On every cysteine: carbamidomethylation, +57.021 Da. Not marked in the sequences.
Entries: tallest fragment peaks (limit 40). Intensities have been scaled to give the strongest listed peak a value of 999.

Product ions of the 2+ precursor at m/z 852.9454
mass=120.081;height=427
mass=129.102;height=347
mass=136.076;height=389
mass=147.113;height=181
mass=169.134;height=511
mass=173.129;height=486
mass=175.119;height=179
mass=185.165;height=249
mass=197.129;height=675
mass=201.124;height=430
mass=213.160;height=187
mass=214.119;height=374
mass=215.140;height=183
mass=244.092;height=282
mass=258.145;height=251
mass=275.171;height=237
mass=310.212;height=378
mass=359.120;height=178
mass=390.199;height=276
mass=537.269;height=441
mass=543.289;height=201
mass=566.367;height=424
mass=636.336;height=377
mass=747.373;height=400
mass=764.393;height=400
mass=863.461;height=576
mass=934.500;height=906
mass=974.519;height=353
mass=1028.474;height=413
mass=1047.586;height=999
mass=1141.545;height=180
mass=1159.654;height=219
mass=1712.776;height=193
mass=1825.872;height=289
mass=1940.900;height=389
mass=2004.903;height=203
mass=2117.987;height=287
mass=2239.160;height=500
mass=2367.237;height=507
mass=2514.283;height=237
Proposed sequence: VNEDSILAVQVFDQK
Confidence in the match: 99%
PTMs: none; Formula: C75H121N19O26; Theoretical neutral mass: 1703.8730 Da; Bond coverage: 10 of 14; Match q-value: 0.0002; Protein: E3 ubiquitin-protein ligase (SMACR_06117, A0A8S8ZZX6); Location: 69-83; Measured neutral mass: 1703.876 Da; Order taken from the database: V1-N2, E3-I6
Peak labels: 147.113 -> y1, 275.171 -> y2, 390.199 -> y3, 537.269 -> y4, 636.336 -> y5, 764.393 -> y6, 863.461 -> y7, 934.500 -> y8, 1047.586 -> y9, 214.119 -> b2, 129.102 -> y1-H2O, 258.145 -> y2-NH3, 747.373 -> y6-NH3, 359.120 -> internal NED, 120.081 -> immonium F

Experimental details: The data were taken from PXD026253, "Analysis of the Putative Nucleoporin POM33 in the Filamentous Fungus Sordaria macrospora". Species of origin: Sordaria macrospora. The sample: material: mycelium; medium: biomalt maize medium (BMM), liquid; time: 3 days growth; extract: anti-TagRFP-T pulldown, in-gel tryptic digest. The peptides come from proteins digested with trypsin. Acquired on Q Exactive HF. These are deconvoluted peaks, so an ion of higher charge, the precursor included, can appear at its 1+ m/z.